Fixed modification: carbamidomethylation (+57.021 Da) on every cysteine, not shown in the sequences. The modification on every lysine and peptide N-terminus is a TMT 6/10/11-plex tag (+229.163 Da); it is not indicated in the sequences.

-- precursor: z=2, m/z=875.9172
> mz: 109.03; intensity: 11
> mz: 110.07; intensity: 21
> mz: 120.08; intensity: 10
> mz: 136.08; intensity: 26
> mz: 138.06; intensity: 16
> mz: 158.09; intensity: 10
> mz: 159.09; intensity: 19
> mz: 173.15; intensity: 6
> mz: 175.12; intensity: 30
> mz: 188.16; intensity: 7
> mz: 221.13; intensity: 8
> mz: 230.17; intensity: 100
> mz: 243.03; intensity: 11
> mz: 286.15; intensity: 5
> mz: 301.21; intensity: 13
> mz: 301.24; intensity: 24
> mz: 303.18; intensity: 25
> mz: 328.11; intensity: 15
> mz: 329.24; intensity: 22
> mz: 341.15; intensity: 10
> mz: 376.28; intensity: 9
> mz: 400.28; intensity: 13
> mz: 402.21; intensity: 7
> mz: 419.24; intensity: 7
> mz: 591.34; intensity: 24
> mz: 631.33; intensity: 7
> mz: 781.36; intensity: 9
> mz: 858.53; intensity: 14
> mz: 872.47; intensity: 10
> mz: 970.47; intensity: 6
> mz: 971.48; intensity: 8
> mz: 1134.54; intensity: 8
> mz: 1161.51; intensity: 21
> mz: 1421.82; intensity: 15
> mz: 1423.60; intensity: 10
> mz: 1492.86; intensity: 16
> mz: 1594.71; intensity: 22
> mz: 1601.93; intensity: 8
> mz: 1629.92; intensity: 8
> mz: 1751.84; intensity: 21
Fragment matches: 175.12: y1 +R | 303.18: y3 +GA | 781.36: y6 +YWE | 329.24: b1 +V | 591.34: b3 +FD | 970.47: b6 +YSE | 158.09: y1-NH3 | 286.15: y3-NH3 | 301.24: a1 | 120.08: imm F | 136.08: imm Y | 159.09: imm W | 230.17: tag ion
Best candidate: VFDYSEYWEGAR
Conf.: 0.90
Close rivals: -
Theoretical neutral mass: 1749.8201 Da | Precursor mass error: -0.2 ppm | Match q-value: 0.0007 | From protein: Pyruvate carboxylase, mitochondrial (PC, P11498) | Position in protein: 831-842 | Organism: Homo sapiens | Neutral mass: 1749.820 Da | Residues the ladder does not order: F2-D3, Y4-E6, Y7-E9, G10-A11

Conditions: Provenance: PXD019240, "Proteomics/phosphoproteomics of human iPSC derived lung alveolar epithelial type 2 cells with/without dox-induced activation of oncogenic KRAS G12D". The biological material was derived from Homo sapiens. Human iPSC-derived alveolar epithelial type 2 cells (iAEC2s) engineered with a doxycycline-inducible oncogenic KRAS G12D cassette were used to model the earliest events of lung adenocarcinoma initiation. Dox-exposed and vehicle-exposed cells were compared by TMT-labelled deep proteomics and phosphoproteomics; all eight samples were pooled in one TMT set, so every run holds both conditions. Sample details: strain: iPSC line with NKX2-1 GFP and SFTPC tdTomato reporters; material: iPSC-derived alveolar epithelial type 2 cells; genotype: doxycycline-inducible KRAS G12D in AAVS1; extract: whole proteome; tmt mix: doxycycline vs vehicle. The digestion used trypsin. Instrument = Q Exactive HF-X. Fragment peaks have been charge-reduced to 1+ wherever their charge could be determined.